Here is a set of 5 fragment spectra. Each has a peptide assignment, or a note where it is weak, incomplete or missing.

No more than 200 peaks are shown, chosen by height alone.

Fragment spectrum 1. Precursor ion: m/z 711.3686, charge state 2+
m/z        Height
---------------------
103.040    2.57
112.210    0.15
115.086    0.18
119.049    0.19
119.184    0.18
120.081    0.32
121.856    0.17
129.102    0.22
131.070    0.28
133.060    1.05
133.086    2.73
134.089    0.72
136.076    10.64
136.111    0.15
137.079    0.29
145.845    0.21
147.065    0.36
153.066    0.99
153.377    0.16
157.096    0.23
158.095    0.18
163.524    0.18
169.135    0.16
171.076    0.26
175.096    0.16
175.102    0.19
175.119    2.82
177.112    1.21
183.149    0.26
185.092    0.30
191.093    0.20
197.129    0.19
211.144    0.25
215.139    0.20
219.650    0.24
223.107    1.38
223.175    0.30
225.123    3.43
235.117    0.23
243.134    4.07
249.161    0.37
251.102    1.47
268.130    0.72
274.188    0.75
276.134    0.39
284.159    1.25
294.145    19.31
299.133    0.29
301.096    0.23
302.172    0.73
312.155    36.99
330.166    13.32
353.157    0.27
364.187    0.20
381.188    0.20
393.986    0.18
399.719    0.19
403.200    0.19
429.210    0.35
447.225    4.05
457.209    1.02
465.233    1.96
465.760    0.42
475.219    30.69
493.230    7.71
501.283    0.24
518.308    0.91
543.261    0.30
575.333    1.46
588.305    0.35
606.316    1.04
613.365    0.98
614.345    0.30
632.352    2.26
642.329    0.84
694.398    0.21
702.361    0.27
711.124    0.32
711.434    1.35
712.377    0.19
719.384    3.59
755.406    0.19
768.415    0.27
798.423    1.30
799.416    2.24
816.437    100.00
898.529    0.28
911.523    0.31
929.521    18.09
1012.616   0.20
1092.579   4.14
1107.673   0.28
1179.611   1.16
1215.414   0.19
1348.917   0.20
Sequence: [+27.9949]-ITSYLPSGGPFVR
ID confidence: 0.85
Other contenders: -
Observed mass: 1420.723 Da
Ions assigned: 120.081: immonium F, 136.076: immonium Y, 137.079: immonium Y iso1, 157.096: internal PS-CO, 158.095: y1-NH3, 175.119: y1, 183.149: internal LP-CO, 185.092: internal PS, 211.144: internal LP, 215.139: a2, 223.107: internal SY-CO, 225.123: b2-H2O, 243.134: b2, 251.102: internal SY, 274.188: y2, 299.133: internal PSGG, 302.172: a3, 312.155: b3-H2O, 330.166: b3, 364.187: internal SYL, 399.719: y8-H2O^2, 465.233: a4, 475.219: b4-H2O, 493.230: b4, 501.283: y4-NH3, 518.308: y4, 575.333: y5, 588.305: b5-H2O, 606.316: b5, 632.352: y6, 719.384: y7, 798.423: y8-H2O, 799.416: y8-NH3, 816.437: y8, 929.521: y9, 1092.579: y10, 1179.611: y11

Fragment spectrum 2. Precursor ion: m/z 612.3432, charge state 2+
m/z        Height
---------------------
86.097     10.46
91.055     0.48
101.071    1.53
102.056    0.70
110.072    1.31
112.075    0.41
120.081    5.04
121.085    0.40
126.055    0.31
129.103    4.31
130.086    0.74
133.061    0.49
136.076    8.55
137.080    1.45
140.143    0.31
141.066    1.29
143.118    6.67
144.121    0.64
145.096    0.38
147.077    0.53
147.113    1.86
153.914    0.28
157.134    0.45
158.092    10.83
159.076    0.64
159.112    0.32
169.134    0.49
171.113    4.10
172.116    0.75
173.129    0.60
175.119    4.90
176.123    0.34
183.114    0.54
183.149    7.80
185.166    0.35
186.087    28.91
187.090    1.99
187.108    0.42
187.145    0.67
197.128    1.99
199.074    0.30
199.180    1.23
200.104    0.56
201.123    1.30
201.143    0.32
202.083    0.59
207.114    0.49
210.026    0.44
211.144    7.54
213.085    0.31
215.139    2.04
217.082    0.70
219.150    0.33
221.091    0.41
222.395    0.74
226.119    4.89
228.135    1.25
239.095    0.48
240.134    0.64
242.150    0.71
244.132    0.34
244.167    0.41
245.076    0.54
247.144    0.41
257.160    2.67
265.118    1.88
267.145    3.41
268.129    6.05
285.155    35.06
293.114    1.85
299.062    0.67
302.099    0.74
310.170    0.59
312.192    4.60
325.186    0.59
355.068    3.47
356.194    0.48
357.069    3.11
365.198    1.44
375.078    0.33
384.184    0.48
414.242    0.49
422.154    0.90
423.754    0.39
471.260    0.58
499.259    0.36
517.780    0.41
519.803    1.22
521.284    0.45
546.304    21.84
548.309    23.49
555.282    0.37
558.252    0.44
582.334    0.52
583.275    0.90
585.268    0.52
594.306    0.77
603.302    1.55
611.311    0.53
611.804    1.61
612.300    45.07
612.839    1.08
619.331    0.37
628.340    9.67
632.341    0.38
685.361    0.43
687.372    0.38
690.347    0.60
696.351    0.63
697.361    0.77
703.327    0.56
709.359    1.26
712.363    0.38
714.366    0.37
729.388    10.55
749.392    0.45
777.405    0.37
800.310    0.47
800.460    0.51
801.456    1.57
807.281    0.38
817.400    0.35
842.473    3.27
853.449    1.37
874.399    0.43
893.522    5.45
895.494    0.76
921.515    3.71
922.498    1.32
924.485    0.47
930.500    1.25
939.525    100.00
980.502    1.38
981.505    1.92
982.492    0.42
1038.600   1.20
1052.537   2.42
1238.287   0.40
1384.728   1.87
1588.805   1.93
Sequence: NAVPITPT[+27.9949]LNR
ID confidence: 0.80
Other contenders: -
Observed mass: 1222.672 Da
Ions assigned: 86.097: immonium L/I, 143.118: internal AV-CO, 144.121: internal AV-CO iso1, 158.092: a2, 169.134: internal VP-CO, 171.113: internal AV, 172.116: internal AV iso1, 175.119: y1, 176.123: y1 iso1, 183.149: internal PI-CO, 186.087: b2, 187.090: b2 iso1, 187.145: internal IT-CO, 197.128: internal VP, 211.144: internal PI, 215.139: internal IT, 228.135: internal LN, 257.160: a3, 267.145: b3-H2O, 268.129: b3-NH3, 285.155: b3, 312.192: internal PIT, 356.194: y6-H2O^2, 365.198: y6^2, 519.803: y9^2, 628.340: y5, 712.363: y6-NH3, 729.388: y6, 842.473: y7, 921.515: y8-H2O, 922.498: y8-NH3, 939.525: y8, 1038.600: y9

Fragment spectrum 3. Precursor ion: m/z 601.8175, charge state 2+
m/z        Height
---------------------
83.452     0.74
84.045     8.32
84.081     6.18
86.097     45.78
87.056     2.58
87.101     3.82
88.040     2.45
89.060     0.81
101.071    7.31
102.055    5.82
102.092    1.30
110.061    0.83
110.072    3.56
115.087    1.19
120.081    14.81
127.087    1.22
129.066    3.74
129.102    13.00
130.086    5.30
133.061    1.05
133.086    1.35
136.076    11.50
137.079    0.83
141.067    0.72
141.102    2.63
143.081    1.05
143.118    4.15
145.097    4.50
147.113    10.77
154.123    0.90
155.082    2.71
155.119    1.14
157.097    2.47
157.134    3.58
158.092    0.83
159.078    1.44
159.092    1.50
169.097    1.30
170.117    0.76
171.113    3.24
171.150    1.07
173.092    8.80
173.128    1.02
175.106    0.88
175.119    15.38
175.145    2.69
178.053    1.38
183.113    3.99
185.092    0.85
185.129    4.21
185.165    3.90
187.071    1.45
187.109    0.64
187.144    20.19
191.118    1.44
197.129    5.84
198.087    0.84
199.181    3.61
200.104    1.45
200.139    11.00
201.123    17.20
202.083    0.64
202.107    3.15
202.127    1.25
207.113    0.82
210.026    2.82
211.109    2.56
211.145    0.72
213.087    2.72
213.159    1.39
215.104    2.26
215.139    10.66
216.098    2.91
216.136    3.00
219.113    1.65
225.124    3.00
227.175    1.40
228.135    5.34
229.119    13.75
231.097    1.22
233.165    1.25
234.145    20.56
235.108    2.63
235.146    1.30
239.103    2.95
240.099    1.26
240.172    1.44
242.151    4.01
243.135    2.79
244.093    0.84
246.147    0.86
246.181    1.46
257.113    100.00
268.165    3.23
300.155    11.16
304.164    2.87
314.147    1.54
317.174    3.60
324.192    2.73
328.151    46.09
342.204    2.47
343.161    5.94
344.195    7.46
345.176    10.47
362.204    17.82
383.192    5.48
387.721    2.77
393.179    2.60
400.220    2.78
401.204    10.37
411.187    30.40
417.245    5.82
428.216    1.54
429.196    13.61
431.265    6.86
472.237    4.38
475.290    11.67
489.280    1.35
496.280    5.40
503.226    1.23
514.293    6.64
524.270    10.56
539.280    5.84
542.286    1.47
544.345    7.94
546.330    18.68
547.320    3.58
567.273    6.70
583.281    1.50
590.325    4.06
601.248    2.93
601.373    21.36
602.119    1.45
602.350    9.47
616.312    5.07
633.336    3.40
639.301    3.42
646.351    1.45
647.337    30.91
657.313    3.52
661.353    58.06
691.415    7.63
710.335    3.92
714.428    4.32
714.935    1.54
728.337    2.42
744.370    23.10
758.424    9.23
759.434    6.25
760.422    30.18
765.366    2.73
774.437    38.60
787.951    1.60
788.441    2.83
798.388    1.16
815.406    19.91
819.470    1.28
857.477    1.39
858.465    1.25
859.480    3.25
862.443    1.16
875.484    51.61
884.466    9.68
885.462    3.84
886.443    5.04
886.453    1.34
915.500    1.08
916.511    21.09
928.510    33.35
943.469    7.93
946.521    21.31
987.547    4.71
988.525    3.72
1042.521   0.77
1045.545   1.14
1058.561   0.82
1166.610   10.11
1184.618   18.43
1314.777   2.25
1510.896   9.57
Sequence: [+27.9949]-EVATLDALQSK
ID confidence: 0.90
Other contenders: -
Observed mass: 1201.620 Da
Ions assigned: 84.045: immonium E-H2O, 84.081: immonium K-NH3, 86.097: immonium L/I, 87.101: immonium L/I iso1, 88.040: immonium D, 101.071: immonium Q, 102.055: immonium E, 129.102: y1-H2O, 130.086: y1-NH3, 143.118: internal VA-CO, 145.097: internal AT-CO, 147.113: y1, 155.082: internal AT-H2O, 157.134: internal AL-CO, 159.078: internal DA-CO, 171.113: internal VA, 173.092: internal AT, 185.129: internal AL, 187.071: internal DA, 187.144: internal TL-CO, 197.129: internal TL-H2O, 198.087: internal QS-H2O, 215.139: internal TL, 216.098: internal QS, 216.136: y2-H2O, 229.119: a2, 234.145: y2, 235.146: y2 iso1, 239.103: b2-H2O, 242.151: internal LQ, 257.113: b2, 300.155: a3, 328.151: b3, 344.195: y3-H2O, 345.176: y3-NH3, 362.204: y3, 387.721: y7^2, 400.220: internal ALQS, 401.204: a4, 411.187: b4-H2O, 428.216: internal DALQ, 429.196: b4, 475.290: y4, 514.293: y10-H2O^2, 524.270: b5-H2O, 542.286: b5, 546.330: y5, 639.301: b6-H2O, 657.313: b6, 661.353: y6, 710.335: b7-H2O, 774.437: y7, 857.477: y8-H2O, 858.465: y8-NH3, 875.484: y8, 928.510: y9-H2O, 946.521: y9

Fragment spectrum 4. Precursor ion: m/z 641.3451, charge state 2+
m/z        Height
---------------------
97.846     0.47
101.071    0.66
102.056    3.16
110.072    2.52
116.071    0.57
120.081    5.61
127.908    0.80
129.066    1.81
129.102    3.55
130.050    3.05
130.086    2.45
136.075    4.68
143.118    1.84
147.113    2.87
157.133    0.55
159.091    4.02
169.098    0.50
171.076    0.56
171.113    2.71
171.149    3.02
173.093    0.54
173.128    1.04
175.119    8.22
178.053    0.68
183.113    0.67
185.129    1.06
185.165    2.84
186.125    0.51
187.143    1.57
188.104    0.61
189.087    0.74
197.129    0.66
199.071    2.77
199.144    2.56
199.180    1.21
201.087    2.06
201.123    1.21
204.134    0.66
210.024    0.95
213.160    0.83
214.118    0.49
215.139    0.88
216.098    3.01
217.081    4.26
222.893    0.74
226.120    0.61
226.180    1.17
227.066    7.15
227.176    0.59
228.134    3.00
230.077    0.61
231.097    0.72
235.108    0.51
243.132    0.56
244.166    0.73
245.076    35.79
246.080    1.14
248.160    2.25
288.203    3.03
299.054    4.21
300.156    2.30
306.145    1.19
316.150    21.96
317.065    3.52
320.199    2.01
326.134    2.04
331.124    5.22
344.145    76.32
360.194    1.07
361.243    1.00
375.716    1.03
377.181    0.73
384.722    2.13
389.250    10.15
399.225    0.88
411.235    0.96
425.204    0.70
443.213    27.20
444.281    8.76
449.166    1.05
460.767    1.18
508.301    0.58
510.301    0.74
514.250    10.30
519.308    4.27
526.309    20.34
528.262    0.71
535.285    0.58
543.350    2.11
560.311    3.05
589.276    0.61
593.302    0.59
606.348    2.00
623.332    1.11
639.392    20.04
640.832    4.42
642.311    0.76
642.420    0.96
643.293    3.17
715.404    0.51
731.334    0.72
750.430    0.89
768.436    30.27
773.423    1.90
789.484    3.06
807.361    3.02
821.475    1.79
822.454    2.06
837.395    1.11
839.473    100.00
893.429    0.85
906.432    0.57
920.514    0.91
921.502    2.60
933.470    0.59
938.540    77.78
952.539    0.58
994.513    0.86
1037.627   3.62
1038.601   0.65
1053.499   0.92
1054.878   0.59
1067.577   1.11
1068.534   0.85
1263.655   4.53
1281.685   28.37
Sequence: [+27.9949]-SEVVAEIHTLR
ID confidence: 0.75
Other contenders: S[+27.9949]EVVAEIHTLR, 0.10
Observed mass: 1280.676 Da
Ions assigned under the best match: 102.056: immonium E, 110.072: immonium H, 143.118: internal VA-CO, 171.113: internal VA, 171.149: internal VV-CO, 173.093: internal AE-CO, 175.119: y1, 187.143: internal TL-CO, 197.129: internal TL-H2O, 199.144: internal VV, 201.087: internal AE, 215.139: internal TL, 217.081: a2, 227.066: b2-H2O, 243.132: internal EI, 245.076: b2, 246.080: b2 iso1, 288.203: y2, 300.156: internal VAE, 316.150: a3, 320.199: y5^2, 326.134: b3-H2O, 344.145: b3, 375.716: y6-H2O^2, 384.722: y6^2, 389.250: y3, 399.225: internal EVVA, 411.235: y7-H2O^2, 425.204: b4-H2O, 443.213: b4, 460.767: y8-H2O^2, 508.301: y4-H2O, 510.301: y9-H2O^2, 514.250: b5, 519.308: y9^2, 526.309: y4, 639.392: y5, 643.293: b6, 750.430: y6-H2O, 768.436: y6, 839.473: y7, 893.429: b8, 938.540: y8, 1281.685: precursor

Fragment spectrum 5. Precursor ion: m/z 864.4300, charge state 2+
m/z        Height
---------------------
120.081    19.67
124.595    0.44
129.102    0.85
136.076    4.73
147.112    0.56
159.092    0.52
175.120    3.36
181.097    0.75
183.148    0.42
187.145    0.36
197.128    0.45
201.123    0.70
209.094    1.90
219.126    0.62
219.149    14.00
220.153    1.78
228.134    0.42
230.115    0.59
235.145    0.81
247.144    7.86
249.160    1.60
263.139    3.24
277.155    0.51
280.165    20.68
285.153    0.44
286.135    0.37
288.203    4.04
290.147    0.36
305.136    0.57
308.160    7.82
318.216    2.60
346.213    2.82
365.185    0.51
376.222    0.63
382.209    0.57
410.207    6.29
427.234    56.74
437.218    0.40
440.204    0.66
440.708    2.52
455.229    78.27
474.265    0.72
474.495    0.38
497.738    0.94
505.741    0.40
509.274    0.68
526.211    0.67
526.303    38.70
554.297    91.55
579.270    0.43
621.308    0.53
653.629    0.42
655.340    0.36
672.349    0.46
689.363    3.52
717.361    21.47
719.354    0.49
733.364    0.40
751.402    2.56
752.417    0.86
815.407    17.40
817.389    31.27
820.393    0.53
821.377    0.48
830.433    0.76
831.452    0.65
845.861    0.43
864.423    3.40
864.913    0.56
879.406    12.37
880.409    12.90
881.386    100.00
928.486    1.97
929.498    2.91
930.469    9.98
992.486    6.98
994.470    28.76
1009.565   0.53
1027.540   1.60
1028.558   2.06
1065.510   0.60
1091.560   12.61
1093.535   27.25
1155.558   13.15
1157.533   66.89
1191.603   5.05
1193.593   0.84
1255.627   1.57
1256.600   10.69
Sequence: QPVFVYIPM[+15.9949]M[+31.9898]GELR
ID confidence: 0.85
Other contenders: -
Observed mass: 1726.845 Da
Ions assigned: 120.081: immonium F, 136.076: immonium Y, 175.120: y1, 197.128: internal PV, 209.094: b2-NH3, 219.149: internal VF-CO, 220.153: internal VF-CO iso1, 235.145: internal VY-CO, 247.144: internal VF, 249.160: internal YI-CO, 263.139: internal VY, 277.155: internal YI, 288.203: y2, 308.160: b3-NH3, 346.213: internal VFV, 376.222: internal VYI, 410.207: internal FVY, 455.229: b4-NH3, 474.265: y4, 497.738: y8^2, 509.274: internal VFVY, 554.297: b5-NH3, 579.270: y9^2, 717.361: b6-NH3, 817.389: y7-CH4SO, 864.423: precursor^2, 881.386: y7, 930.469: y8-CH4SO, 994.470: y8, 1091.560: b9, 1093.535: y9-CH4SO, 1157.533: y9, 1256.600: y10

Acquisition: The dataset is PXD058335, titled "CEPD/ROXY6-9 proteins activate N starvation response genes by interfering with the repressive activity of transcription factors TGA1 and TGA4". Source organism: Arabidopsis thaliana. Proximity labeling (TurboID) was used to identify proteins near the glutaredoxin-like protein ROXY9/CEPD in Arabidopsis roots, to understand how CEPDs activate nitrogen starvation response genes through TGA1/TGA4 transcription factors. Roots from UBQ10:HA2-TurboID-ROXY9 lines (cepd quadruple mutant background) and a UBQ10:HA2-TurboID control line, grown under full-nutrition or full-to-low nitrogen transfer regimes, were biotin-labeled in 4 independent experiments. Proteolysis: trypsin. Tandem mass spectra were obtained on Q Exactive HF. Peaks come from MaxQuant's processed lists, in which most multiply charged fragments are given as 1+.